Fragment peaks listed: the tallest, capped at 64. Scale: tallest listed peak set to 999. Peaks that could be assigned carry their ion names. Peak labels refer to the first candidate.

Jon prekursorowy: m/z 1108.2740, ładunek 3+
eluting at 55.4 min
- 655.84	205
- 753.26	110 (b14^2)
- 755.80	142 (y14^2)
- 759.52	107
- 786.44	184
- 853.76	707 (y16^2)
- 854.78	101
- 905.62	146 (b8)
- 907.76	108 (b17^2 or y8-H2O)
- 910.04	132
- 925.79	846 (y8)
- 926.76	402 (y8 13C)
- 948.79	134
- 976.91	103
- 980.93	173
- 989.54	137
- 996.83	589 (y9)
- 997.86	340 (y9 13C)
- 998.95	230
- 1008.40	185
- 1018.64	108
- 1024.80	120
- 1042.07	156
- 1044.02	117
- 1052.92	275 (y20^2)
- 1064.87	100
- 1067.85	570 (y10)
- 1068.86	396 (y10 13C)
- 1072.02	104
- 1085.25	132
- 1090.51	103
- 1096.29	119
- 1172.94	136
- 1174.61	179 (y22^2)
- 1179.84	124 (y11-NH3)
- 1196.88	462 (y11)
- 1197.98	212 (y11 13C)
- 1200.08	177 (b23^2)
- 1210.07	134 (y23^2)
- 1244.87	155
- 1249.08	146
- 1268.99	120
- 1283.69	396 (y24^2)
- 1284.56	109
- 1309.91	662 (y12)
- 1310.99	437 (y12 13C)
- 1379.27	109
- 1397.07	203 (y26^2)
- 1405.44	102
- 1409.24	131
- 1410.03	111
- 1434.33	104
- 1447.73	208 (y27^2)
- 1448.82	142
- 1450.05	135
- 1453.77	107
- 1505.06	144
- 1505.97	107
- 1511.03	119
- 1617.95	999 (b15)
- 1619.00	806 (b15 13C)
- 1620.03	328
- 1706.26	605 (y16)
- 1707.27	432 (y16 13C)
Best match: KIGMTQVFAENGDLIPVTVIEAAPNVVLQKK
Confidence: 99%
PTMs: none; Calculated mass: 3321.8370 Da; Mass error: -11.1 ppm; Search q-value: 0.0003; Source protein: Large ribosomal subunit protein uL3 (rplC, P42920); Taxon: Bacillus subtilis; Neutral mass: 3321.800 Da; Order taken from the database: K1-M4, Q6-V7, E10-N11, G12-L14, P16-V17, T18-V19, P24-K31

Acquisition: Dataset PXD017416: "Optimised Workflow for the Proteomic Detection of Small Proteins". Biological source: Bacillus subtilis subsp. subtilis str. 168. Experimental condition: strain: 168 trp+; material: cells (intracellular proteins); extract: Arg-C digest; method: LTQ Orbitrap Elite, CID. Note that fragmentation was by CID. Expect fragment mass errors of up to 0.5 m/z.